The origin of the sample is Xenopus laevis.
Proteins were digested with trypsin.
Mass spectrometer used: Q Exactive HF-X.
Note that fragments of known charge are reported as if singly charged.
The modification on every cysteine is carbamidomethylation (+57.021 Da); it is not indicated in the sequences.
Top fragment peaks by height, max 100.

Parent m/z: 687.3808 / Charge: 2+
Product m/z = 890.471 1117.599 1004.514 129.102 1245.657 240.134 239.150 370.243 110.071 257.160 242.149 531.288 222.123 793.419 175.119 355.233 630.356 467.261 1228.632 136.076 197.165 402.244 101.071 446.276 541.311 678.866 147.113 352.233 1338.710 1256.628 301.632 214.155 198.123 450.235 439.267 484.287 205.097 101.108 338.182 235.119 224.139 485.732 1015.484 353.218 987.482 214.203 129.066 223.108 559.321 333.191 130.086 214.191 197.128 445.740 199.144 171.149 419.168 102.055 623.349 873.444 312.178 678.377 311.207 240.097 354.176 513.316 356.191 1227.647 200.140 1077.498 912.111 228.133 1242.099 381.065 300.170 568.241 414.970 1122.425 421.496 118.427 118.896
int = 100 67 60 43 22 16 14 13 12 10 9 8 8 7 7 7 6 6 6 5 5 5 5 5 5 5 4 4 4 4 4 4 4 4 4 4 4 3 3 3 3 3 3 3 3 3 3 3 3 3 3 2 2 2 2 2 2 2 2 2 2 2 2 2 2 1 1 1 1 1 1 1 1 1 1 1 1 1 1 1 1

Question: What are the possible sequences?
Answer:
1) KQINPYVENIR | 99%

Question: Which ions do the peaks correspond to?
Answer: 890.471 y7; 1117.599 y9; 1004.514 y8; 1245.657 y10; 240.134 b2-17; 239.150 b2-18; 370.243 b3; 257.160 b2; 242.149 internal-QI; 531.288 y4; 793.419 y6; 175.119 y1; 630.356 y5; 467.261 b4-17; 1228.632 y10-17; 136.076 imm(Y); 402.244 y3; 101.071 imm(Q); 678.866 precursor-17^2; 352.233 b3-18; 214.155 internal-QI-28; 484.287 b4; 101.108 a1; 353.218 b3-17; 987.482 y8-17; 445.740 y7^2; 102.055 imm(E); 873.444 y7-17; 678.377 precursor-18^2; 356.191 internal-QIN; 1227.647 y10-18; 200.140 internal-IN-28; 228.133 internal-IN

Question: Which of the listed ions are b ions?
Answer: b2, b3 and b4.

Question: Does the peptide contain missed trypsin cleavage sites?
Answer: 1 missed: after K1.

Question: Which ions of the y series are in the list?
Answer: y1, y3, y4, y5, y6, y7, y8, y9 and y10.